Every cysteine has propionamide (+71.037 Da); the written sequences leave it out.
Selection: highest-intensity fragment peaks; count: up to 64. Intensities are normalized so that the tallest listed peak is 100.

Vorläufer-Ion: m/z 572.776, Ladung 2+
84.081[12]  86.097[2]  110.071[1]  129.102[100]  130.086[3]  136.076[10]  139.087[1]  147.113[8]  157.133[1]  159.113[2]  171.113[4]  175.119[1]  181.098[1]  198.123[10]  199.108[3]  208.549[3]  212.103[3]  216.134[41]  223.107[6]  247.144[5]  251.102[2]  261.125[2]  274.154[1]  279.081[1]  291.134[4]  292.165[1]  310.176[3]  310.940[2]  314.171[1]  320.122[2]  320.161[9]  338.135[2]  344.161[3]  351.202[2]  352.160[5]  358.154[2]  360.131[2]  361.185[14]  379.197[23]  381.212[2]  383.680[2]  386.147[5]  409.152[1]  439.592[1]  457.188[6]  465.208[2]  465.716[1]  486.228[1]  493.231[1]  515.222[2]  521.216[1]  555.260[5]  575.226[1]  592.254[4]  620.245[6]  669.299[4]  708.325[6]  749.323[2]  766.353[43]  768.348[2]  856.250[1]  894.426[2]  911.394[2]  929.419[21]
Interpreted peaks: 147.113 = y1 +K; 310.176 = y2 +Y; 381.212 = y3 +A; 555.260 = y4 +C; 669.299 = y5 +N; 766.353 = y6 +P; 383.680 = y6^2+; 929.419 = y7 +Y; 465.208 = y7^2+; 216.134 = b2 +SK; 379.197 = b3 +Y; 129.102 = y1-H2O; 130.086 = y1-NH3; 292.165 = y2-H2O; 749.323 = y6-NH3; 198.123 = b2-H2O; 199.108 = b2-NH3; 361.185 = b3-H2O; 351.202 = a3; 212.103 = PN internal; 261.125 = YP internal; 360.131 = NCA internal; 386.147 = PNC internal; 409.152 = CAY internal; 457.188 = PNCA internal; 620.245 = PNCAY internal; 84.081 = imm. K-NH3; 136.076 = imm. Y
Shortlist: {"SKYPNCAYK": "almost certain, 99%"}
Chemical formula: C51H77N13O15S
Theoretical neutral mass: 1143.5383 Da
Bonds covered: 7 of 8
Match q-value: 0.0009
From protein: Ribonuclease pancreatic (RNASE1, P61823)
Location: 116-124
Order not fixed by the main ion series: S1-K2

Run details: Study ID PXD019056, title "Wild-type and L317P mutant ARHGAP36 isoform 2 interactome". This sample is of Mus musculus origin. Sample conditions: strain: NIH-3T3; material: fibroblast cells; treatment: retroviral transduction of ARHGAP36-LAP; time: 24 hours after transduction; medium: DMEM with 10% calf serum; extract: LAP tandem affinity purification (anti-GFP and S-protein beads), on-bead digest. Proteins were proteolysed with trypsin.